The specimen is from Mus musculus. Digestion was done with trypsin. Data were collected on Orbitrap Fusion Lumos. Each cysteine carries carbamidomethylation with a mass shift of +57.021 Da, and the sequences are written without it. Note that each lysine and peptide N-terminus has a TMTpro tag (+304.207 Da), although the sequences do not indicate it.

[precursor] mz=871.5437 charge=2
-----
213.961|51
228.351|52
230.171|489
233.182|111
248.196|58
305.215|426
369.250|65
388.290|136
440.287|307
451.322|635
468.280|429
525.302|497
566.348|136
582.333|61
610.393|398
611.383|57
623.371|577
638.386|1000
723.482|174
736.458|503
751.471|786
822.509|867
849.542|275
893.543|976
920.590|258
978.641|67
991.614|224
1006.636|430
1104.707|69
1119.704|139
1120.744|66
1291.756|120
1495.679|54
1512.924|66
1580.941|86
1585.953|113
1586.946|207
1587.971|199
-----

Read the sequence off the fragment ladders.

Neutral mass 1741.073 Da (precursor m/z 871.5437, 2+).

y series, reading in from the C-terminus, initial value water plus a proton (19.018):
y1 451.322: +432.304 = K(+304.21)
y2 566.348: +115.026 = D
y3 623.371: +57.023 = G
y4 736.458: +113.087 = L/I
y5 849.542: +113.084 = L/I
y7 991.614: +142.072 = a mass that would fit A + A
y8 1104.707: +113.093 = L/I
Remainder from the last y ion to MH+: 637.37 = a gap consistent with F + W, after taking off the terminal +304.21

b series, N-terminal end first, starting from the mass of a proton (1.007):
b1 468.280: +467.273 = Y with the terminal +304.21
b2 525.302: +57.022 = G
b3 638.386: +113.084 = L/I
b4 751.471: +113.085 = L/I
b5 822.509: +71.038 = A
b6 893.543: +71.034 = A
b7 1006.636: +113.093 = L/I
b8 1119.704: +113.068 = L/I
b10 1291.756: +172.052 = a gap consistent with D + G
The whole peptide (MH+ - H2O) lies 432.31 above the last b ion, matching K(+304.21)

This spectrum was matched to YGLLAAILGDK, which has a computed mass of 1741.064 Da. Caveat: nothing in these steps tells L from I.

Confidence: 0.99
Peak identities: 305.215 = tag ion, 369.250 = internal LLAA, 440.287 = a1, 451.322 = y1, 468.280 = b1, 525.302 = b2, 566.348 = y2, 610.393 = a3, 623.371 = y3, 638.386 = b3, 736.458 = y4, 751.471 = b4, 822.509 = b5, 849.542 = y5, 893.543 = b6, 978.641 = a7, 991.614 = y7, 1006.636 = b7, 1104.707 = y8, 1119.704 = b8, 1291.756 = b10